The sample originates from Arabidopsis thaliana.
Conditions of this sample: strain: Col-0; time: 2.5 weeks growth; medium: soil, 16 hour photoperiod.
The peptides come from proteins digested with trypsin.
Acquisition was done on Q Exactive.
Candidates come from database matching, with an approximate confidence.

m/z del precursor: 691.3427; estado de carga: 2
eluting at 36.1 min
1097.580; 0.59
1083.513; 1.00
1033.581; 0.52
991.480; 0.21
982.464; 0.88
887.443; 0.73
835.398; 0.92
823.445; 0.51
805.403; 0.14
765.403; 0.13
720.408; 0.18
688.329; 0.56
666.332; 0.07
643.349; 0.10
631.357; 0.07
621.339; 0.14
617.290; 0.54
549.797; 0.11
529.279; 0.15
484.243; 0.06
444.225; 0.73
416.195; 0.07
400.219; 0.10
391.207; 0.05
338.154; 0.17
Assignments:
617.290 y5
688.329 y6 +A
835.398 y7 +F
982.464 y8 +F
1083.513 y9 +T
400.219 b5
765.403 b8 +FFA
529.279 b6-18
Proposed peptide: AGGLTFFAPSEER (confidence 0.90)
PTMs: none
Formula: C62H92N16O20
Backbone bonds with an ion: 5 of 12
Cleavage: one end was not made by the enzyme
Order not shown by the fragments: A1-L4, P9-R13